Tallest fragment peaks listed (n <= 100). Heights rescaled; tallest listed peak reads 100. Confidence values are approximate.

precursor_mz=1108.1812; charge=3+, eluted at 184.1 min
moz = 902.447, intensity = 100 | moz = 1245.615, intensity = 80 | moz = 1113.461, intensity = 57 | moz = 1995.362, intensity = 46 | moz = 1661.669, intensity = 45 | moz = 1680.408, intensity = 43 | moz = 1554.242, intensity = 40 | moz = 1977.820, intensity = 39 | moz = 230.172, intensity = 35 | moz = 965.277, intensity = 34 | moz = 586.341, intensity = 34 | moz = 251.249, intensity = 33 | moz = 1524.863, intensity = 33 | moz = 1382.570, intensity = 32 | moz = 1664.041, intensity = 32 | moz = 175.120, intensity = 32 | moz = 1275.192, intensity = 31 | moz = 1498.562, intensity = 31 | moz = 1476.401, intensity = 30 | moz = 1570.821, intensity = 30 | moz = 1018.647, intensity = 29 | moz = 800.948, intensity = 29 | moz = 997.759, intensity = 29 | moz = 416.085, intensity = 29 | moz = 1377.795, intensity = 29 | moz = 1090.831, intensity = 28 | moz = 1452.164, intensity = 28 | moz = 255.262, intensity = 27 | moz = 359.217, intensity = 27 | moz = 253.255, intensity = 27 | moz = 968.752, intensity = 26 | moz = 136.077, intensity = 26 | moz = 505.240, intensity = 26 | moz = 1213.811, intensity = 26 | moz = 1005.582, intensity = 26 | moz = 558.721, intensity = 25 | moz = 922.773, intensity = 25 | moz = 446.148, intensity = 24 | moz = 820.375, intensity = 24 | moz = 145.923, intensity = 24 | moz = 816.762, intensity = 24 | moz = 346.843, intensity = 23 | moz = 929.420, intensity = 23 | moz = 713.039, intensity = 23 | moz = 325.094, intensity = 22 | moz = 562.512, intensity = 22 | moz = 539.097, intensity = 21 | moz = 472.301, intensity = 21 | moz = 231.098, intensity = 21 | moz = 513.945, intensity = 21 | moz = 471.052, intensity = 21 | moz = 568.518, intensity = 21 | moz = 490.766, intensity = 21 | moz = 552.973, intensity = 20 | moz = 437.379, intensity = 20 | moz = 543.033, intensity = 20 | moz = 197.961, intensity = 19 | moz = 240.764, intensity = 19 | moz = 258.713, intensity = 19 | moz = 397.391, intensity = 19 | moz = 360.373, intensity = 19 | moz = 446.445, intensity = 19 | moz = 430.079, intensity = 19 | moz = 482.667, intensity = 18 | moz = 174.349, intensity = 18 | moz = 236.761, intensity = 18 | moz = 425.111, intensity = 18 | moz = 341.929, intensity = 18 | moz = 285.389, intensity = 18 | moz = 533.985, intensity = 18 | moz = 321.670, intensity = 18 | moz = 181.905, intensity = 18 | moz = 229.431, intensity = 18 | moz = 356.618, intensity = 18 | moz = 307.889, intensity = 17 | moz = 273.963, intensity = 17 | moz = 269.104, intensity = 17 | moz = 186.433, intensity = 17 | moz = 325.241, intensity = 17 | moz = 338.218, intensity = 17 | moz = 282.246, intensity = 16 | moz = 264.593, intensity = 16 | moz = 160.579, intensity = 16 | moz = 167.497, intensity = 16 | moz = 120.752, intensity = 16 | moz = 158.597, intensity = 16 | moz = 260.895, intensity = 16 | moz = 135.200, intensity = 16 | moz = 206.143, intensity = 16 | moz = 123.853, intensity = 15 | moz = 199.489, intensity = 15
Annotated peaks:
ion	m/z
y1	175.120
y4	505.240
y9	1113.461
b1	359.217
b2	472.301
b3	586.341
b6	902.447
b9	1245.615
imm. Y	136.077
intact tag	230.172
Putative peptide: [TMT6plex]-ELNSNDLTEVYEQSQMVSFC[Carbamidomethyl]VDNSER (favoured, 65%)
Neutral mass: 3321.522 Da

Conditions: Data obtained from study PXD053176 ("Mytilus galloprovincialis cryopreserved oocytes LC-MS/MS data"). The sample under study is from Mytilus galloprovincialis. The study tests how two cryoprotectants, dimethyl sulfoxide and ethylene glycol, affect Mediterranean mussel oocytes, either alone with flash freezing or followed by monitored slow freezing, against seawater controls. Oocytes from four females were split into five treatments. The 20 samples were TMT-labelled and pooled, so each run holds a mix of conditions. Sample details: material: oocytes; multiplexed conditions: seawater control, DMSO 1.5 M, ethylene glycol 1.5 M, each cryoprotectant with flash freezing or monitored slow freezing; fraction: 3. Protease: trypsin. The mass spectrometer used for acquisition was LTQ Orbitrap Elite.